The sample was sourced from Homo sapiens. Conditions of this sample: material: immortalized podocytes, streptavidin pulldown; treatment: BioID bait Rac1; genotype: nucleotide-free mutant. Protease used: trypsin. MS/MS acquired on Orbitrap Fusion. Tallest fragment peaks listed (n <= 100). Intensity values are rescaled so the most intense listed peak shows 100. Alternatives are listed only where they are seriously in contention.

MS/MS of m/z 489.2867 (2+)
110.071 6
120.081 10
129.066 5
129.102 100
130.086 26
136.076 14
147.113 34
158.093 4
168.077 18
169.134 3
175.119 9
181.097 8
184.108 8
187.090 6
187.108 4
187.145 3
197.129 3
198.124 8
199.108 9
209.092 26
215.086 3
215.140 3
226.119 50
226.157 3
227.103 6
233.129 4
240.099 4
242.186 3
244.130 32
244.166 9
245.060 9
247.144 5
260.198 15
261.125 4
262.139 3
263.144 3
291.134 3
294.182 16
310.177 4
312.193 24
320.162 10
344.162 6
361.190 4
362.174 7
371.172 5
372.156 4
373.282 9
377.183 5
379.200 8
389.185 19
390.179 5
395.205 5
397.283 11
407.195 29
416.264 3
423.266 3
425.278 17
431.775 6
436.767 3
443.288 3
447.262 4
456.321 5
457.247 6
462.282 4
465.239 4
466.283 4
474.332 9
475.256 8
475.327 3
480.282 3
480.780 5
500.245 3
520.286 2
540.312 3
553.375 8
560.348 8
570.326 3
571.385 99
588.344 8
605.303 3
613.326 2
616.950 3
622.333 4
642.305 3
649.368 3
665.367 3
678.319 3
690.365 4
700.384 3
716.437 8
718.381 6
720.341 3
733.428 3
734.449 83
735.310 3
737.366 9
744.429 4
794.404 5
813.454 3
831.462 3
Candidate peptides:
1. DKYPTLLK (very high, 99%)
Chemical formula: C46H76N10O13
Precursor mass error: -0.5 ppm
Share of listed intensity explained: 68%
Cleavages seen: 7 of 7
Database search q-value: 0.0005
Protein: Rho guanine nucleotide exchange factor 7 (ARHGEF7, Q14155)
Precursor neutral mass: 976.559 Da
Peptide ends: one end was not made by the enzyme
Residues whose order the peaks leave open: none
Explained peaks: y1-H2O 129.102, y1-NH3 130.086, imm. Y 136.076, y1 147.113, internal PT-H2O 181.097, internal TL-CO 187.145, internal TL-H2O 197.129, internal PT 199.108, internal TL 215.140, b2-H2O 226.119, b2-NH3 227.103, internal YP-CO 233.129, y2-H2O 242.186, b2 244.130, y2 260.198, internal YP 261.125, internal PTL-H2O 294.182, internal PTL 312.193, internal YPT-H2O 344.162, internal YPT 362.174, y3 373.282, a3 379.200, b3-H2O 389.185, b3 407.195, y7-NH3 2+ 423.266, internal PTLL 425.278, y7 2+ 431.775, y4-H2O 456.321, y4 474.332, internal YPTL 475.256, precursor-H2O 2+ 480.282, precursor-NH3 2+ 480.780, y5-H2O 553.375, y5 571.385, y6-H2O 716.437, b6 718.381, y6 734.449, b7-H2O 813.454, b7 831.462